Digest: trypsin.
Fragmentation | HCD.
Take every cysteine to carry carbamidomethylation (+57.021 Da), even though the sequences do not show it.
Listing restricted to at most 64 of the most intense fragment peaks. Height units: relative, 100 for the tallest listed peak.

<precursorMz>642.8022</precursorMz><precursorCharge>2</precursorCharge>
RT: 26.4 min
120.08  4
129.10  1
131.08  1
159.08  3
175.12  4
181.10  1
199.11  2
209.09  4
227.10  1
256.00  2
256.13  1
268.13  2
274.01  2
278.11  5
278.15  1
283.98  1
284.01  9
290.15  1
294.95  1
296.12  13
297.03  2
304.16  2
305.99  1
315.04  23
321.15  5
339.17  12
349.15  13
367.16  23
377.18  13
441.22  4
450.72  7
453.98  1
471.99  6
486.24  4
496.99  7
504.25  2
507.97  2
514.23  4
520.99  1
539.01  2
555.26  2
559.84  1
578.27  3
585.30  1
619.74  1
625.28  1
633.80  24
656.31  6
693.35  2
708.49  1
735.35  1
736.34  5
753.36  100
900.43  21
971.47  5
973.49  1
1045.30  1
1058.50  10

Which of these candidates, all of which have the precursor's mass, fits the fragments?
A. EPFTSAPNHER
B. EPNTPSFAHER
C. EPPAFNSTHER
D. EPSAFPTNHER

Candidate D, EPSAFPTNHER.

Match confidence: 99%
Identified fragments: [(120.08, "imm(F)"), (131.08, "internal SA-CO"), (159.08, "internal SA"), (175.12, "y1+"), (199.11, "a2+"), (209.09, "b2-H2O+"), (227.10, "b2+"), (256.13, "internal PSA"), (296.12, "b3-H2O+"), (304.16, "y2+"), (367.16, "b4-H2O+"), (377.18, "y6++"), (441.22, "y3+"), (450.72, "y7++"), (486.24, "y8++"), (514.23, "b5-H2O+"), (555.26, "y4+"), (578.27, "y10++"), (633.80, "precursor-H2O++"), (656.31, "y5+"), (735.35, "y6-H2O+"), (736.34, "y6-NH3+"), (753.36, "y6+"), (900.43, "y7+"), (971.47, "y8+"), (1058.50, "y9+")]